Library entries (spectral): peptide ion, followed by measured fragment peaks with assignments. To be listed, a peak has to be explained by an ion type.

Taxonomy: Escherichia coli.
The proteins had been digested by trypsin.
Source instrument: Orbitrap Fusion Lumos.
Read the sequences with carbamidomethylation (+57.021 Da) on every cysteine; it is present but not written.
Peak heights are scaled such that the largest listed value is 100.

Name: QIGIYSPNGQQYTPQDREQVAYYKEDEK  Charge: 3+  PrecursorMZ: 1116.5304
* 214.155 -> 95 [a2]
* 224.139 -> 16 [b2-H2O]
* 225.123 -> 18 [b2-NH3]
* 242.150 -> 38 [b2]
* 251.103 -> 11 [YS internal]
* 258.145 -> 19 [y2-H2O]
* 276.155 -> 20 [y2]
* 281.161 -> 34 [b3-H2O]
* 282.145 -> 15 [b3-NH3]
* 292.166 -> 10 [YK internal]
* 299.171 -> 57 [b3]
* 334.176 -> 9 [GIY internal]
* 384.261 -> 11 [a4]
* 391.182 -> 15 [y3]
* 394.245 -> 23 [b4-H2O]
* 395.229 -> 38 [b4-NH3]
* 397.183 -> 19 [PNGQ internal]
* 412.256 -> 18 [b4]
* 421.208 -> 9 [YKE internal]
* 502.214 -> 18 [y4-H2O]
* 520.225 -> 39 [y4]
* 525.241 -> 8 [PNGQQ internal]
* 630.308 -> 9 [y5-H2O]
* 648.319 -> 39 [y5]
* 811.384 -> 37 [y6]
* 949.449 -> 27 [y15^2]
* 949.950 -> 38 [y15^2 M+1]
* 974.445 -> 25 [y7]
* 999.974 -> 10 [y16^2]
* 1000.475 -> 15 [y16^2 M+1]
* 1045.481 -> 21 [y8]
* 1081.505 -> 10 [y17^2]
* 1082.007 -> 19 [y17^2 M+1]
* 1110.527 -> 15 [p-H2O^3]
* 1145.538 -> 11 [y18^2]
* 1238.073 -> 14 [y20^2]
* 1238.576 -> 23 [y20^2 M+1]
* 1295.092 -> 12 [y21^2]
* 1335.115 -> 28 [y22-NH3^2]
* 1343.621 -> 51 [y22^2]
* 1344.121 -> 100 [y22^2 M+1]
* 1378.634 -> 17 [y23-NH3^2]
* 1387.134 -> 33 [y23^2]
* 1387.636 -> 61 [y23^2 M+1]
* 1460.164 -> 12 [y24-NH3^2]
* 1468.671 -> 28 [y24^2]
* 1469.169 -> 56 [y24^2 M+1]
* 1553.722 -> 19 [y26^2]
* 1557.751 -> 17 [y12]
* 1558.758 -> 18 [y12 M+1]
* 1897.889 -> 21 [y15]
Assignment confidence: high, 99%

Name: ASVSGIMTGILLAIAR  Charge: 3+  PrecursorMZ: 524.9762
* 175.119 -> 17 [y1]
* 246.156 -> 18 [y2]
* 359.240 -> 17 [y3]
* 430.277 -> 94 [y4]
* 543.361 -> 100 [y5]
* 656.446 -> 67 [y6]
* 826.550 -> 37 [y8]
* 927.595 -> 20 [y9]
Assignment confidence: high, 99%